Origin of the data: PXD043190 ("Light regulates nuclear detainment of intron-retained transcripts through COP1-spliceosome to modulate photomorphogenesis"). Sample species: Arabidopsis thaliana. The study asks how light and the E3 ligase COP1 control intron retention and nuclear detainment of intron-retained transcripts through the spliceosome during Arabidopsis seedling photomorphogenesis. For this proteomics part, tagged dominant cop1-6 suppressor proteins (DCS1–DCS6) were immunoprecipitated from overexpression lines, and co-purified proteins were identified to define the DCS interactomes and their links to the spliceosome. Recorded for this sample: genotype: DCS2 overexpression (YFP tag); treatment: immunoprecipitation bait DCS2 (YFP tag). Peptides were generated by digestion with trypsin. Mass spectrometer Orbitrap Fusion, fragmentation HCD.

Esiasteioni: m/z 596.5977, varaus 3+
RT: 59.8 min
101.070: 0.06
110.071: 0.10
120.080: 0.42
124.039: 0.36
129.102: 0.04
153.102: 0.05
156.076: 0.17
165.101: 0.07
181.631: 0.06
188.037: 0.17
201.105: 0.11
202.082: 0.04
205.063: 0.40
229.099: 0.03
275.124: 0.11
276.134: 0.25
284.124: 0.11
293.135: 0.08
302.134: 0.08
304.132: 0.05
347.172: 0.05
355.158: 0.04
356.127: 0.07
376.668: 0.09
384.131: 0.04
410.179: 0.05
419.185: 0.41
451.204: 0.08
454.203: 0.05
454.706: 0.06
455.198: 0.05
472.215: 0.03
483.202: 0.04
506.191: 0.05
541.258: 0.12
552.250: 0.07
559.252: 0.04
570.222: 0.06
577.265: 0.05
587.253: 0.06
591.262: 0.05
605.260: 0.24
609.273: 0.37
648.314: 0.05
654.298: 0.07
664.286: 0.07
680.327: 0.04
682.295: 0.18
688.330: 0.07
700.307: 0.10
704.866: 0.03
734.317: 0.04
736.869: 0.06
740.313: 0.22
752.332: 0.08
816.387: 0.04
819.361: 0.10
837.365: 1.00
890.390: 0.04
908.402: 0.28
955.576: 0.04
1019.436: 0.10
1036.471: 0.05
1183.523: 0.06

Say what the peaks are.
mz,ion
156.076,y1
293.135,y2
451.204,y4
552.250,y5
609.273,y6
740.313,y7
837.365,y8
419.185,y8(2+)
908.402,y9
454.706,y9(2+)
1036.471,y10
1183.523,y11
205.063,b2
304.132,b3
506.191,b5
605.260,b6
752.332,b7
275.124,y2-H2O
591.262,y6-H2O
819.361,y8-H2O
410.179,y8-H2O(2+)
890.390,y9-H2O
1019.436,y10-NH3
355.158,b4-CH4SO
541.258,b6-CH4SO
587.253,b6-H2O
688.330,b7-CH4SO
734.317,b7-H2O
816.387,b8-CH4SO
276.134,a3
577.265,a6
201.105,internal-PM-CO
229.099,internal-PM
284.124,internal-VDS-H2O
302.134,internal-VDS
347.172,internal-FQA
101.070,imm. Q
110.071,imm. H
120.080,imm. F

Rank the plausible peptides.
GM(ox)VDSVFQAPMGTGTHH 0.99

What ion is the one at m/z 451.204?
Ion: y4. m/z: 451.204. Corresponds to the last 4 residues (GTHH), charge 1+.

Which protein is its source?
Ribulose bisphosphate carboxylase/oxygenase activase, chloroplastic (RCA, P10896), residues 90 to 106 (other genes whose proteins hold it: 1).